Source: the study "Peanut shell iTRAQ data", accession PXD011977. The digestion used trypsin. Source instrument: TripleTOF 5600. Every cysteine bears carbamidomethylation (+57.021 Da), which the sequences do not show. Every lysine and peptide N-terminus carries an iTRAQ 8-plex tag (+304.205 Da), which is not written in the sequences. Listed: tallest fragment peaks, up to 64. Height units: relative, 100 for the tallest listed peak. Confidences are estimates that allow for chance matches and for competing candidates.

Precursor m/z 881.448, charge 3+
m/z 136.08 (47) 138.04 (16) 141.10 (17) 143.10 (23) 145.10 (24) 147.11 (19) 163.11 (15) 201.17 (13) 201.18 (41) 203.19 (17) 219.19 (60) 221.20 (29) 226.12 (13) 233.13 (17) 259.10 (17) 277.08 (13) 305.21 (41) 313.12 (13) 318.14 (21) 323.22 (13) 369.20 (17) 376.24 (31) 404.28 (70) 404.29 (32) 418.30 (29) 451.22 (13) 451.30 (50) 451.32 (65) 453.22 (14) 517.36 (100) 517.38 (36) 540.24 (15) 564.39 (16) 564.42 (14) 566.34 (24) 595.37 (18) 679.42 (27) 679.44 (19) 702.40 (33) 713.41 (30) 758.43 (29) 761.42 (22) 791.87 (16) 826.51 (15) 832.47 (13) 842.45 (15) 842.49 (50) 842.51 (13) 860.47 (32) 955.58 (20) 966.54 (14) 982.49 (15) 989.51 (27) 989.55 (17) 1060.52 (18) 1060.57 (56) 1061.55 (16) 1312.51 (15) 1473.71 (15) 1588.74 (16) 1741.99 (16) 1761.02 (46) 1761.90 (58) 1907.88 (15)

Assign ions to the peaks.
451.32: y1+; 566.34: y2+; 713.41: y3+; 826.51: y4+; 418.30: b1+; 761.42: b4+; 860.47: b5+; 989.51: b6+; 1060.57: b7+; 842.45: b5-H2O+; 318.14: int PYG; 136.08: Y immonium

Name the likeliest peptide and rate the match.
INDNVEAPYGYM[+15.9949]ELFDK [85%] / INNDVEAPYGYMEYLDK [10%]
The fragments do not clearly separate these candidates.

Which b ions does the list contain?
b1, b4, b5, b6 and b7.

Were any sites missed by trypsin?
There are none.

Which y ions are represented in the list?
y1, y2, y3 and y4.

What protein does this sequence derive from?
Bet v I/Major latex protein domain-containing protein (Ahy_A08g040491, A0A445BZF3), residues 125 to 141 (shared; other genes: 2).